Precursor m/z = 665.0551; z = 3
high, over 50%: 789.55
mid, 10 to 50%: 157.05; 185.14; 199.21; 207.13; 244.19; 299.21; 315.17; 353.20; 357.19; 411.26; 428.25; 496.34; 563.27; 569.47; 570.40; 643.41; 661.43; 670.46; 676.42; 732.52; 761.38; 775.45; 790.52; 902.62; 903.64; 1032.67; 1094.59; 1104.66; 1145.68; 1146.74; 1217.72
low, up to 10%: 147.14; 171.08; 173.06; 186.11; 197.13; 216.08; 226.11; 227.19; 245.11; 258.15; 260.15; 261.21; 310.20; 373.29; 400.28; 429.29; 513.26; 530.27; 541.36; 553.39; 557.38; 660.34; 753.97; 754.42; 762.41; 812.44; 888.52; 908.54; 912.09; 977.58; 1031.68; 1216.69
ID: VASIVQQGELNAIINAKPK, firm, 99%
PTMs: none
Mass error: +3.4 ppm
Bond coverage: 10 of 18
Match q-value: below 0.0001
From protein: SMC domain protein (Nmar_1245, A9A1G2)
Location: 135-153
Species: Nitrosopumilus maritimus
Stretches of unproven order: V1-A2, V5-E9, A12-I13, N15-K17
Interpreted peaks:
147.14	y_1
171.08	b_2
226.11	y_2-H2O
227.19	y_2-NH3
244.19	y_2
258.15	b_3
353.20	b_4-H2O
428.25	y_8^2
513.26	b_10^2
541.36	y_10^2
557.38	y_5
670.46	y_6
812.44	y_15^2
912.09	y_17^2

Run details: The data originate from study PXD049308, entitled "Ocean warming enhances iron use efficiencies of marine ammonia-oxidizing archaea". The sample comes from Nitrosopumilus maritimus SCM1. Sample details: strain: SCM1; material: whole cells; medium: trace metal clean medium with 1 mM ammonia. Digestion: trypsin. Data acquired on Orbitrap Fusion. The fragment scans are low resolution (about ±0.5 m/z).